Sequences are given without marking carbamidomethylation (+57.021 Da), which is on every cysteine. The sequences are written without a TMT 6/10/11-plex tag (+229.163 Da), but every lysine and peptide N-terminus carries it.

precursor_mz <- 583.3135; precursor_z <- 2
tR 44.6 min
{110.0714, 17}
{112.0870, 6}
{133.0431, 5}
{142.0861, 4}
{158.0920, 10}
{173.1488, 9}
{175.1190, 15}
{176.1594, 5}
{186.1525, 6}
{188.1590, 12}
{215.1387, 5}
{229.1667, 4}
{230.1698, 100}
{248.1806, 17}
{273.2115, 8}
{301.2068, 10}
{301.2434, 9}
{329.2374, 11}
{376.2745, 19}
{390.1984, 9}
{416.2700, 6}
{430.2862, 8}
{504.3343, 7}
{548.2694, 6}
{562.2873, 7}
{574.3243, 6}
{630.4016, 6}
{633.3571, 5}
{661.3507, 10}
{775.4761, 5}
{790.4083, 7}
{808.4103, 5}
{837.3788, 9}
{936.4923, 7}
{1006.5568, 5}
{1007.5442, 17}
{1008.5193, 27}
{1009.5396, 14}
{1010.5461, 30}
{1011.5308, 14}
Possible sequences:
- VTISCSGGR [90%]
Mods: only the fixed ones
Elemental formula: C44[13C]4H85N14[15N]O16S
Calculated monoisotopic mass: 1164.6124 Da
Precursor error: +0.0 ppm
Cleavages seen: 4 of 8
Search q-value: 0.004
Protein's organism: Bos taurus
Precursor neutral mass: 1164.612 Da
Stretches of unproven order: I3-S4, C5-G8
Marked peaks: imm(R-NH3) (112.0870); imm(C(cam)) (133.0431); y1-NH3 (158.0920); y1 (175.1190); cleaved tag (230.1698); a1 (301.2434); b1 (329.2374); b2 (430.2862); b4 (630.4016); y8 (837.3788)

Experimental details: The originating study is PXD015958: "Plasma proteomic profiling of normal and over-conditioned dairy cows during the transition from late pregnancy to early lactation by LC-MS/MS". The sample is from Bos taurus. Sample details: strain: Holstein; material: blood plasma. Digested with trypsin. The mass spectrometer used for acquisition was Q Exactive Plus.